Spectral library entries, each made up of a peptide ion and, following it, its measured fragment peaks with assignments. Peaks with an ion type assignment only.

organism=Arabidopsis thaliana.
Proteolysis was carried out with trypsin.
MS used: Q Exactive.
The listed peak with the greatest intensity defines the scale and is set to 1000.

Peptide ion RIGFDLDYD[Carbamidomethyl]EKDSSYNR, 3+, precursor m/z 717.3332
(435.209, 105) <y7(2+)>
(499.729, 75) <y8(2+)>
(539.263, 132) <y4>
(572.282, 58) <b5-NH3>
(589.311, 500) <b5>
(609.268, 37) <y5-NH3>
(626.292, 539) <y5>
(667.298, 172) <y10(2+)>
(702.395, 350) <b6>
(711.322, 472) <p-H2O(3+)>
(723.301, 91) <y6-H2O>
(741.320, 1000) <y6>
(762.858, 239) <b12(2+)>
(781.352, 185) <y12(2+)>
(800.391, 139) <b7-NH3>
(806.370, 48) <b13(2+)>
(817.421, 523) <b7>
(869.397, 311) <y7>
(980.469, 215) <b8>
(998.453, 249) <y8>
(1152.532, 875) <b9>
(1170.512, 92) <y9>
(1253.585, 233) <a10>
(1281.578, 613) <b10>
Posterior probability: 85%

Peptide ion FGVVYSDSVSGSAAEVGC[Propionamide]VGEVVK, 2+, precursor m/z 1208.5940
(304.167, 131) <b3>
(403.234, 50) <b4>
(566.297, 23) <b5>
(630.385, 55) <y6>
(635.320, 12) <b6-H2O>
(768.367, 42) <b7>
(804.432, 60) <y7>
(827.393, 29) <a8>
(837.374, 28) <b8-H2O>
(855.387, 31) <b8>
(861.454, 260) <y8>
(936.450, 23) <b9-H2O>
(954.463, 19) <b9>
(960.524, 169) <y9>
(1089.567, 137) <y10>
(1160.604, 188) <y11>
(1231.640, 178) <y12>
(1318.671, 152) <y13>
(1375.691, 422) <y14>
(1462.725, 1000) <y15>
(1561.800, 264) <y16>
(1648.827, 271) <y17>
(1763.849, 294) <y18>
(1850.874, 662) <y19>
(2013.950, 606) <y20>
Posterior probability: 90%